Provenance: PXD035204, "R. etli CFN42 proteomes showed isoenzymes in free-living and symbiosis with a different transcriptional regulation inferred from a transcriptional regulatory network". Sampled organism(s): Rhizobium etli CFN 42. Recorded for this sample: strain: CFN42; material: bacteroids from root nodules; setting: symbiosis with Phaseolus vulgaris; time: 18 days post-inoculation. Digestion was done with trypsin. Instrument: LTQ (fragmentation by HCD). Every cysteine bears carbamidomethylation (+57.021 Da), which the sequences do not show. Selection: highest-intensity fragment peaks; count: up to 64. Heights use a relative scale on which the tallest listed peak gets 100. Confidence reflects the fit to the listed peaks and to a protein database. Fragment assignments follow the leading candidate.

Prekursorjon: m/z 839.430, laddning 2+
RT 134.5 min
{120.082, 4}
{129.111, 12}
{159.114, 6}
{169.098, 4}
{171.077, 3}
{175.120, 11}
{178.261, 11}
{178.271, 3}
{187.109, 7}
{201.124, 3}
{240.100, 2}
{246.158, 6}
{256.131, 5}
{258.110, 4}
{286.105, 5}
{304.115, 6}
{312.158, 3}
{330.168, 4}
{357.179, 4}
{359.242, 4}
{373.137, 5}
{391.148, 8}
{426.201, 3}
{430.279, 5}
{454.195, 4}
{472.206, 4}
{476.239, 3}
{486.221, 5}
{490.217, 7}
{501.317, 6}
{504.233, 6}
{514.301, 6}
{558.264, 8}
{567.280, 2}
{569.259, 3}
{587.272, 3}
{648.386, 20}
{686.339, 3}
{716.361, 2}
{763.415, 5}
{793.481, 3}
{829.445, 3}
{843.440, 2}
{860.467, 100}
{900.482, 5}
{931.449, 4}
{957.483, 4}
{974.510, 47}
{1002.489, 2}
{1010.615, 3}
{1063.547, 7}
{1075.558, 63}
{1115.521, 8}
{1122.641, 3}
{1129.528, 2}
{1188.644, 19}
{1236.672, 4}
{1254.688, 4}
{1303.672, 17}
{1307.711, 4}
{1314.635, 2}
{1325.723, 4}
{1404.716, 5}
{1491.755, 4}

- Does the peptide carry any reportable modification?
  No, there is none to report.

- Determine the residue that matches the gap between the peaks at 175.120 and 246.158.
  The residue mass of alanine (A) is 71.037, which matches the gap of 71.038.

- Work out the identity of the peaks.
  y8 (860.467) | y10 (1075.558) | y9 (974.510) | y6 (648.386) | y11 (1188.644) | y12 (1303.672) | y1 (175.120) | int(SSTD) (391.148) | b2 (187.109) | b5 (490.217) | y5 (501.317) | a2 (159.114) | int(STD) (304.115) | y2 (246.158) | y4 (430.279) | y7 (763.415) | b3-H2O (256.131) | y13 (1404.716) | int(STD-H2O) (286.105) | y3 (359.242) | y9-NH3 (957.483) | int(TDL) (330.168) | b2-H2O (169.098) | b5-H2O (472.206) | b4-H2O (357.179) | F immonium (120.082) | y14 (1491.755) | int(TDL-H2O) (312.158) | b7-H2O (686.339) | y8-NH3 (843.440)

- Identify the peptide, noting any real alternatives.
  VSSTDLTNPDFAALAR (confidence 99%)